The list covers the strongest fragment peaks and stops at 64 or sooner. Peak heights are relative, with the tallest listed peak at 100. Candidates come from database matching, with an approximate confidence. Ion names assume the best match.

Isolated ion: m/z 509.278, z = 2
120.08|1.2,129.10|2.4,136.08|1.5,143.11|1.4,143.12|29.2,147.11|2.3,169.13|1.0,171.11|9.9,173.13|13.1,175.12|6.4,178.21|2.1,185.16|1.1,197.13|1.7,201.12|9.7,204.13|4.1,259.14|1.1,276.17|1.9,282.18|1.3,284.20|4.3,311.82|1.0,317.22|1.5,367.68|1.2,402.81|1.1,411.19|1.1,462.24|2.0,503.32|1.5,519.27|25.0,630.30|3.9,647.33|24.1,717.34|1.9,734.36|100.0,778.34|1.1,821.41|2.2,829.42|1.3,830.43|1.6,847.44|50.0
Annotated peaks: y6+ 734.36 | y7+ 847.44 | a2+ 143.12 | y4+ 519.27 | y5+ 647.33 | internal-IS-CO 173.13 | b2+ 171.11 | internal-IS 201.12 | y1+ 175.12 | b3+ 284.20 | y5-NH3+ 630.30 | y3+ 462.24 | y2+ 276.17 | y6-NH3+ 717.34 | y6++ 367.68 | y2-NH3+ 259.14
Candidate sequences:
1. GIISQGWTR, very high
Formula: C45H72N14O13; Explained intensity: 90%; Cleavages seen: 7 of 8; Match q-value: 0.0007; From protein: Protein RER1 (LOC113506971, A0A7E5WXQ1); Location: 15-23

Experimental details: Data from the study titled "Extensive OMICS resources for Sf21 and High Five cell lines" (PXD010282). Species listed for the study: Spodoptera frugiperda and Trichoplusia ni. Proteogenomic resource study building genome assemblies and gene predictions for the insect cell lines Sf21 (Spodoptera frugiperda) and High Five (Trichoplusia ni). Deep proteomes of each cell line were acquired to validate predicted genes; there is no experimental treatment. Sample details: strain: High Five; material: cells; extract: tryptic peptides, high pH reversed-phase prefractionated; method: MaxQuant Andromeda peak list, HCD FTMS. Peptides were produced with trypsin as the protease. Charge deconvolution was applied to those fragments whose charge was readable.